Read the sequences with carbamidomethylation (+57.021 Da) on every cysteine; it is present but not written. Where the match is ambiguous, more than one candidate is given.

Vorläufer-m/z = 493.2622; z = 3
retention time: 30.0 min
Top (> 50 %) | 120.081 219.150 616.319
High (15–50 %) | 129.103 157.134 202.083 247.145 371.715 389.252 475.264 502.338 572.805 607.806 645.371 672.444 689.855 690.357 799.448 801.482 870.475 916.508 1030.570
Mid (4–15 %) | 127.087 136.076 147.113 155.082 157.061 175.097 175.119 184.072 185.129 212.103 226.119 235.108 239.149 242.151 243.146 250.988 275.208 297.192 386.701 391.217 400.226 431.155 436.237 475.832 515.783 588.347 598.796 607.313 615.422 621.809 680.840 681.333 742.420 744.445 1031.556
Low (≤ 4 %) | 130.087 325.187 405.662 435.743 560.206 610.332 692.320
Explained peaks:
  147.113 y1
  275.208 y2
  389.252 y3
  502.338 y4
  615.422 y5
  672.444 y6
  801.482 y7
  916.508 y8
  1030.570 y9
  515.783 y9++
  572.805 y10++
  616.319 y11++
  689.855 y12++
  247.145 b2
  129.103 y1-H2O
  130.087 y1-NH3
  607.313 y11-H2O++
  607.806 y11-NH3++
  680.840 y12-H2O++
  681.333 y12-NH3++
  219.150 a2
  184.072 internal SN-H2O
  202.083 internal SN
  235.108 internal FS
  243.146 internal NK
  431.155 internal SNND
  120.081 imm(F)
  690.357 y12++ M+1
Assignment: VFSNNDEGLINKK (99%)
Mods: none; Molecular formula: C64H104N18O22; Precursor error: +5.1 ppm; Bond coverage: 12 of 12; Protein: F-box/LRR-repeat protein 2 (FBXL2, Q9UKC9); Protein's organism: Homo sapiens; Measured neutral mass: 1476.765 Da

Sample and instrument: Biological source: Homo sapiens. The digesting enzyme was trypsin. Peptide fragmentation: HCD.